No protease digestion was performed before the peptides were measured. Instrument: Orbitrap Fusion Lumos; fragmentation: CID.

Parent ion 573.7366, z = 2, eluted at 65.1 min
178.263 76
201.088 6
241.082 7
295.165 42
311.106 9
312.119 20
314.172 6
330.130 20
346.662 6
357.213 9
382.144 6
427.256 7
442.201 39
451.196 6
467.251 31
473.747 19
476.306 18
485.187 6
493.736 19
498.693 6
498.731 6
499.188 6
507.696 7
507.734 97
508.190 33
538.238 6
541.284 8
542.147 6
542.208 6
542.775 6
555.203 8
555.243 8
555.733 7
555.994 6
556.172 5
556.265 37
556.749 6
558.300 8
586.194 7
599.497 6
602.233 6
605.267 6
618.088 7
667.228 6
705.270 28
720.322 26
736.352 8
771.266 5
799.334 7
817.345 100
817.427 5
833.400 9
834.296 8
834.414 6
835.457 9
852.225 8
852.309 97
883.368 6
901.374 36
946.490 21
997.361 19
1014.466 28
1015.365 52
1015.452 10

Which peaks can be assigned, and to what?
295.165 y2
442.201 y3
605.267 y4
817.345 y6
330.130 b3
542.208 b5
705.270 b6
852.309 b7
1015.365 b8
799.334 y6-H2O
241.082 b2-H2O
312.119 b3-H2O
834.296 b7-H2O
997.361 b8-H2O

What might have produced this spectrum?
EEAPDYM(ox)YL
Confidence: confident

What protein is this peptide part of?
Casein kinase I isoform alpha (CSNK1A1, P48729), residues 269 to 277.